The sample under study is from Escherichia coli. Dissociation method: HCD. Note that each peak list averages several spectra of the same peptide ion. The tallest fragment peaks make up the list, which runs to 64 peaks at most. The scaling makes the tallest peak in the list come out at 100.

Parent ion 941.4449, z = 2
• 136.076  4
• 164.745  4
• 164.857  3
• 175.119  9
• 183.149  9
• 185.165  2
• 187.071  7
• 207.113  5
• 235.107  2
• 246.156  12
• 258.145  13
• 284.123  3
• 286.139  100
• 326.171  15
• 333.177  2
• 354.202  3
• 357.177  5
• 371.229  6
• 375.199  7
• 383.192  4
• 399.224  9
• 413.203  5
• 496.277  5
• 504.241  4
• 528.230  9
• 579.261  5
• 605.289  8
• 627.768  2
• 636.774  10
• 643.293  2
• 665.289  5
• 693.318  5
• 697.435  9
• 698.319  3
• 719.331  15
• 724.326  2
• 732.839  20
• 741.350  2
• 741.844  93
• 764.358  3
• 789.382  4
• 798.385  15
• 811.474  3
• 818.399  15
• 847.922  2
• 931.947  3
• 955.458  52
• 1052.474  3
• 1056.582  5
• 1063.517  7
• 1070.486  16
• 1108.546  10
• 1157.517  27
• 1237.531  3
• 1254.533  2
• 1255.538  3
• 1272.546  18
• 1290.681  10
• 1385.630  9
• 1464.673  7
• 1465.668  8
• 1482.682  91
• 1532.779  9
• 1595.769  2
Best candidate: ADVLPLDSN[Deamidated]HVN[Deamidated]TEEAR (prob. 99%)
PTMs: deamidation on N9 and deamidation on N12
Share of listed intensity explained: 29%
Protein match: Aspartate--tRNA ligase (aspS, P21889)
Location: 105-121
Taxon: Escherichia coli
Stretches of unproven order: A1-D2, L6-N12
Assignments:
- 175.119: y1+
- 246.156: y2+
- 375.199: y3+
- 504.241: y4+
- 605.289: y5+
- 187.071: b2+
- 286.139: b3+
- 399.224: b4+
- 496.277: b5+
- 1465.668: y13-H2O+
- 258.145: a3+
- 371.229: a4+
- 326.171: int(PLD)
- 413.203: int(PLDS)
- 528.230: int(PLDSN[Deamidated])
- 665.289: int(PLDSN[Deamidated]H)